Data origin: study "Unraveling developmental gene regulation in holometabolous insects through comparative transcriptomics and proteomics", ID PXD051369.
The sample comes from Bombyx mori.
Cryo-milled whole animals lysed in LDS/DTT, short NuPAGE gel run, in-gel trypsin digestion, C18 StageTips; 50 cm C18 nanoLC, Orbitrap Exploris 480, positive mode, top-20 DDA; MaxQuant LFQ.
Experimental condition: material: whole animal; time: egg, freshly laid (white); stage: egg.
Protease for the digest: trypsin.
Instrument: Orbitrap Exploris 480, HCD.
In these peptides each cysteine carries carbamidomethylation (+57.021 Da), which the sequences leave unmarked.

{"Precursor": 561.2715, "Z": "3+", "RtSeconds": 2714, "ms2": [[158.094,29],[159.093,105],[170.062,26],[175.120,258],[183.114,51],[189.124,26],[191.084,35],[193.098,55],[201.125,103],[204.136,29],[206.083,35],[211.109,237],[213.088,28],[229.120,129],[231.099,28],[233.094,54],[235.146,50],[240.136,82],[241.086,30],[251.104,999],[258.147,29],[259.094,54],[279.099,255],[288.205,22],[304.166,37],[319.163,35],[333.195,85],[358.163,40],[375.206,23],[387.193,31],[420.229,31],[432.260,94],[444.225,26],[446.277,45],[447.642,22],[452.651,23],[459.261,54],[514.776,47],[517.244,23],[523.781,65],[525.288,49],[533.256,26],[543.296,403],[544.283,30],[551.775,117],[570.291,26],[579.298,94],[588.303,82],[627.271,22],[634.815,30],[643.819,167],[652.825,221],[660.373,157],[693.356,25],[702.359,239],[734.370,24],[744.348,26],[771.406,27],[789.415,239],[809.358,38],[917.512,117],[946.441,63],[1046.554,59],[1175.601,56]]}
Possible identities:
* DYVEEEKEVEKER	0.99
Formula: C71H112N18O29 | Precursor mass error: +5.0 ppm | Species: Bombyx mori | Precursor neutral mass: 1680.793 Da | Residues whose order the peaks leave open: D1-Y2, V9-E10
Explained peaks:
- a2, 251.104
- y4-H2O, 543.296
- y1, 175.120
- b2, 279.099
- y11²⁺, 702.359
- y6, 789.415
- VE-H2O internal, 211.109
- y10²⁺, 652.825
- y10-H2O²⁺, 643.819
- y5, 660.373
- VE internal, 229.120
- y7, 917.512
- VE-CO internal, 201.125
- y3, 432.260
- y9-H2O²⁺, 579.298
- y9²⁺, 588.303
- EK-H2O internal, 240.136
- y8²⁺, 523.781
- y8, 1046.554
- y9, 1175.601
- EE internal, 259.094
- y7²⁺, 459.261
- y8-H2O²⁺, 514.776
- VEE internal, 358.163
- y2, 304.166
- EEK internal, 387.193
- EE-H2O internal, 241.086
- EK internal, 258.147
- y1-NH3, 158.094
- EE-CO internal, 231.099
- y6-H2O, 771.406
- y11-H2O²⁺, 693.356